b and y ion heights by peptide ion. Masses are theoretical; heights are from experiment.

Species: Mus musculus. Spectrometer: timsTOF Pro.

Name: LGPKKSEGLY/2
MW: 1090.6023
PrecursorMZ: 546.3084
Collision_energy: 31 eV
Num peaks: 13
295.1652 53 y(2)
396.2605 63 b(4)
481.2293 35 y(4)
524.3555 6 b(5)
568.2613 57 y(5)
611.3875 14 b(6)
696.3563 42 y(6)
740.4301 100 b(7)
797.4516 57 b(8)
824.4512 51 y(7)
910.5356 17 b(9)
921.5040 29 y(8)
978.5255 31 y(9)

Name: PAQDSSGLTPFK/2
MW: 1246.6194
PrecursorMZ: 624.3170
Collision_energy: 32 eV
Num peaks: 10
391.2340 100 y(3)
412.1827 85 b(4)
492.2816 80 y(4)
605.3657 97 y(5)
662.3872 41 y(6)
749.4192 44 y(7)
836.4512 54 y(8)
857.4000 19 b(9)
951.4782 58 y(9)
1079.5367 24 y(10)

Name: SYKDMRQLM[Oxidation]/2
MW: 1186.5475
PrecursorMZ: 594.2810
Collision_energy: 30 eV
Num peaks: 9
379.1976 31 b(3)
494.2245 48 b(4)
563.2970 28 y(4)
694.3375 40 y(5)
781.3661 62 b(6)
809.3644 100 y(6)
909.4247 66 b(7)
937.4594 99 y(7)
1022.5088 36 b(8)

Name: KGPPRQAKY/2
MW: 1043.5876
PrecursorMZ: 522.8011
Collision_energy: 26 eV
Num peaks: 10
310.1761 53 y(2)
381.2133 26 y(3)
509.2718 53 y(4)
536.3303 52 b(5)
665.3729 47 y(5)
735.4260 100 b(7)
762.4257 78 y(6)
859.4785 49 y(7)
863.5210 62 b(8)
916.4999 40 y(8)

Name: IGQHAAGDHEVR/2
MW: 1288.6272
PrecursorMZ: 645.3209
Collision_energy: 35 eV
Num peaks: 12
436.2303 76 b(4)
507.2674 64 b(5)
540.2889 67 y(4)
578.3045 100 b(6)
655.3158 48 y(5)
712.3373 73 y(6)
750.3529 42 b(8)
783.3744 68 y(7)
854.4115 71 y(8)
887.4119 71 b(9)
991.4704 61 y(9)
1016.4544 74 b(10)

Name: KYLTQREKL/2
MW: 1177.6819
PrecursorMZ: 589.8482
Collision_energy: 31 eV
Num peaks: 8
545.3406 48 y(4)
634.3559 100 b(5)
673.3992 36 y(5)
774.4468 57 y(6)
790.4570 9 b(6)
887.5309 45 y(7)
919.4996 20 b(7)
1050.5942 51 y(8)

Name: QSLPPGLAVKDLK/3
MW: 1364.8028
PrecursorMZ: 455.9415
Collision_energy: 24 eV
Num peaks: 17
329.1819 30 b(3)
337.2158 33 y(6)++
375.2238 12 y(3)
470.7949 62 y(9)++
503.3188 27 y(4)
519.3213 100 y(10)++
553.8138 32 b(11)++
575.8633 37 y(11)++
580.3090 71 b(6)
602.3872 66 y(5)
610.3559 32 b(12)++
673.4243 30 y(6)
764.4301 29 b(8)
786.5084 32 y(7)
843.5298 43 y(8)
940.5826 30 y(9)
1037.6354 11 y(10)

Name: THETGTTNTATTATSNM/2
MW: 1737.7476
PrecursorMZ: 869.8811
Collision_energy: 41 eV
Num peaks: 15
351.1333 56 y(3)
368.1565 33 b(3)
452.1810 41 y(4)
469.2041 67 b(4)
523.2181 10 y(5)
526.2256 41 b(5)
624.2657 50 y(6)
627.2733 100 b(6)
725.3134 49 y(7)
728.3210 26 b(7)
796.3505 77 y(8)
842.3639 31 b(8)
897.3983 59 y(9)
943.4116 22 b(9)
1014.4487 58 b(10)

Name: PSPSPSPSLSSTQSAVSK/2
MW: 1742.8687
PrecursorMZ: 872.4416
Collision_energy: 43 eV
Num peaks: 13
333.2133 43 y(3)
369.1768 100 b(4)
404.2504 29 y(4)
466.2296 27 b(5)
491.2824 34 y(5)
553.2617 34 b(6)
720.3887 47 y(7)
737.3464 16 b(8)
807.4207 37 y(8)
850.4305 12 b(9)
894.4527 34 y(9)
1007.5367 25 y(10)
1094.5688 26 y(11)